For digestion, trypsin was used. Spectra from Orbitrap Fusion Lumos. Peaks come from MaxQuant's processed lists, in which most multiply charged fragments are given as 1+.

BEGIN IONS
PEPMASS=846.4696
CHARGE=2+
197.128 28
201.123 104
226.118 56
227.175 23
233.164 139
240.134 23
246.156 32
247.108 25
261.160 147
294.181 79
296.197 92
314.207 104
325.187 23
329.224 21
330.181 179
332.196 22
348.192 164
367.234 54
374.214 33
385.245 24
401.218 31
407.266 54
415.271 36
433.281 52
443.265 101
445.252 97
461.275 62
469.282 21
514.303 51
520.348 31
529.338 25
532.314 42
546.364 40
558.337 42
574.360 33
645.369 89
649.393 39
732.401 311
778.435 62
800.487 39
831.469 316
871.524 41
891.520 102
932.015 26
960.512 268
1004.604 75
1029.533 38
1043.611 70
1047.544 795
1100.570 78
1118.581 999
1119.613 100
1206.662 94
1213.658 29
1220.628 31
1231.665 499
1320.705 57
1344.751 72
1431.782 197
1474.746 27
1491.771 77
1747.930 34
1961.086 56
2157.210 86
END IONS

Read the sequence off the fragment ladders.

The precursor sits at m/z 846.4696 with charge 2+, so the neutral mass is 1690.925 Da.

We read the y series from the C-terminus, starting from water plus a proton (19.018):
y2 246.156: +227.138 = a mass that would fit A + R, or L/I + N, or Q + V
y3 374.214: +128.058 = Q
y4 445.252: +71.038 = A
y5 558.337: +113.085 = L/I
y6 645.369: +87.032 = S
y7 732.401: +87.032 = S
y8 831.469: +99.068 = V
y9 960.512: +129.043 = E
y10 1047.544: +87.032 = S
y11 1118.581: +71.037 = A
y12 1231.665: +113.084 = L/I
y13 1344.751: +113.086 = L/I
y14 1431.782: +87.031 = S
End of the y ladder to MH+: 260.15 = a mass that would fit F + L/I

b ladder as read from the N-terminus, with a proton (1.007) as the base:
b2 261.160: +260.153 = a mass that would fit F + L/I
b3 348.192: +87.032 = S
b4 461.275: +113.083 = L/I
b5 574.360: +113.085 = L/I

The steps fix [gap 260.153]SLLASEVSSLAQ[gap 227.138], where a mass stands for residues that they leave open. L is written for L/I.

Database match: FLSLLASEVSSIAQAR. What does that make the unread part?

Gap 260.153 -> FL (260.152)
Gap 227.138 -> AR (227.138)
Peptide mass: 1690.925 Da (calculated).

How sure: 99%
Labelled peaks: y(2) at 246.156; y(3) at 374.214; y(4) at 445.252; y(5) at 558.337; y(6) at 645.369; y(7) at 732.401; y(8) at 831.469; y(9) at 960.512; y(10) at 1047.544; y(11) at 1118.581; y(12) at 1231.665; y(13) at 1344.751; y(14) at 1431.782; b(2) at 261.160; b(3) at 348.192; b(4) at 461.275; b(5) at 574.360; y(10)-H2O at 1029.533; y(11)-H2O at 1100.570; y(12)-H2O at 1213.658; b(3)-H2O at 330.181; b(4)-H2O at 443.265; a(2) at 233.164; a(4) at 433.281; a(5) at 546.364; LS internal at 201.123; LL internal at 227.175; LSL-H2O internal at 296.197; LSL internal at 314.207; SLLA internal at 385.245